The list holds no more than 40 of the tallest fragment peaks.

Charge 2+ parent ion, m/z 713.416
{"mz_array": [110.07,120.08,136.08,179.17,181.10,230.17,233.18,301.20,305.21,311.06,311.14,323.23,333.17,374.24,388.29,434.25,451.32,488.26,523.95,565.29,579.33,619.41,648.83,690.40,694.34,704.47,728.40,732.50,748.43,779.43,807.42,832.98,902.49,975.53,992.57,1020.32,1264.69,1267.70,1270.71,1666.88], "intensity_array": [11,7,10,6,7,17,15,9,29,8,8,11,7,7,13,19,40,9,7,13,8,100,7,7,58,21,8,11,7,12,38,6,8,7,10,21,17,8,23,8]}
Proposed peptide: (tmtpro)-EMELPAK(tmtpro)
Match confidence: strong
Lower-ranked matches: none
Mods: a TMTpro tag on the N-terminus and a TMTpro tag on K7
Monoisotopic mass: 1424.8194 Da
Share of listed intensity explained: 53%
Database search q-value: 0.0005
Source protein: Plectin (PLEC, Q15149)
Organism: Homo sapiens
What each peak is: [(451.32, "y1"), (619.41, "y3"), (732.50, "y4"), (992.57, "y6"), (434.25, "b1"), (565.29, "b2"), (694.34, "b3"), (807.42, "b4"), (975.53, "b6"), (779.43, "a4"), (305.21, "cleaved tag")]

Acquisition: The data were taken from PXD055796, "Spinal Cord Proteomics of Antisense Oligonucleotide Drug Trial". The sample analysed here came from Homo sapiens. Recorded for this sample: run type: fraction series; material: spinal cord tissue; extract: high-pH reversed-phase peptide fraction; fraction: 87. Protein digestion was performed with trypsin. Acquisition details: instrument Orbitrap Astral, fragmentation HCD.